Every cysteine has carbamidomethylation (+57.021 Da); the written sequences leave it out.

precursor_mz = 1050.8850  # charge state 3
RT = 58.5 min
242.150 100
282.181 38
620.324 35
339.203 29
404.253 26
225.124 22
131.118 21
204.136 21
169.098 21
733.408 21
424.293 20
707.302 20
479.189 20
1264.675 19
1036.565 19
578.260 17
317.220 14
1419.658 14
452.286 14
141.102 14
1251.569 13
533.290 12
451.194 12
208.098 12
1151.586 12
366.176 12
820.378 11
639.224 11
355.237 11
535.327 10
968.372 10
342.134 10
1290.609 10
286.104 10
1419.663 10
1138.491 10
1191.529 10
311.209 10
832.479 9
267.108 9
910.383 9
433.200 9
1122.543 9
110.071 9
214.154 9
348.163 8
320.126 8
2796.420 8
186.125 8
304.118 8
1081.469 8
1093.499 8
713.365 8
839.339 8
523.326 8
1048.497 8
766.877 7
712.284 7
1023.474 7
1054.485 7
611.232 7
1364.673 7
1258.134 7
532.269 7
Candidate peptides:
1) LQLPALGLTCPDEHVEILDGFVLSESLGK: very strong, 99%
Molecular formula: C141H228N34O45S
Precursor mass error: +0.4 ppm
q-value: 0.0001
Protein's organism: Oryctolagus cuniculus
Measured neutral mass: 3149.633 Da
What each peak is:
* 110.071 = H immonium
* 141.102 = int. PA-CO
* 169.098 = int. PA
* 186.125 = y2-H2O
* 204.136 = y2
* 214.154 = a2
* 225.124 = b2-NH3
* 242.150 = b2
* 267.108 = int. EH
* 282.181 = int. LPA
* 317.220 = y3
* 320.126 = int. DGF
* 339.203 = int. QLP
* 355.237 = b3
* 366.176 = int. EHV
* 404.253 = y4
* 424.293 = a4
* 452.286 = b4
* 479.189 = int. PDEH
* 523.326 = b5
* 533.290 = y5
* 578.260 = int. PDEHV
* 620.324 = y6
* 707.302 = int. PDEHVE
* 733.408 = y7
* 832.479 = y8
* 1036.565 = y10
* 1122.543 = y20^2+
* 1151.586 = y11
* 1258.134 = y23^2+
* 1264.675 = y12
* 2796.420 = y26

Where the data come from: Source species: Oryctolagus cuniculus. Sample details: strain: paternal line R; material: seminal plasma; extract: 1D SDS-PAGE gel slices, in-gel trypsin digest. Enzyme used for proteolysis: trypsin. Run on TripleTOF 5600.